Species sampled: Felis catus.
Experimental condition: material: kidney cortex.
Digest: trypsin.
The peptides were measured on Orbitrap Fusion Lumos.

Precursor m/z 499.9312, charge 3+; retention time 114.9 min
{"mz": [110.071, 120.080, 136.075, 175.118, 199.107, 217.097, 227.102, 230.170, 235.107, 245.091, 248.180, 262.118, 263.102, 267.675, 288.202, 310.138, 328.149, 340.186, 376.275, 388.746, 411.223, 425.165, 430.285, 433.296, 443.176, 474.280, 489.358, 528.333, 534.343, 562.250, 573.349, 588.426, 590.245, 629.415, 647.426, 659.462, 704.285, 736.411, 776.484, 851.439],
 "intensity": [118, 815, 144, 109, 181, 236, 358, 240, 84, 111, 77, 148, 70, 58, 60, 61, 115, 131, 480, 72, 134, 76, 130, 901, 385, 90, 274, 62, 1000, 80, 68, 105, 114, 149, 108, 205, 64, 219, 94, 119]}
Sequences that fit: {"FNPETDFLTGK(+229.16)": "near certain"}
Calculated monoisotopic mass: 1496.7714 Da | Matched intensity: 70% | Bond coverage: 6 of 10 | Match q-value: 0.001 | Taxon: Felis catus | Residues the ladder does not order: F1-N2, P3-D6
Ions assigned: imm F (120.080) | internal PE-CO (199.107) | internal PE (227.102) | tag ion (230.170) | internal DF-CO (235.107) | b2-NH3 (245.091) | b2 (262.118) | internal DF (263.102) | y3++ (267.675) | internal PET-H2O (310.138) | internal PET (328.149) | y1 (376.275) | y5-H2O++ (388.746) | y2 (433.296) | internal PETD (443.176) | y3 (534.343) | internal PETDF (590.245) | y4-H2O (629.415) | y4 (647.426) | b6 (704.285) | y5-H2O (776.484)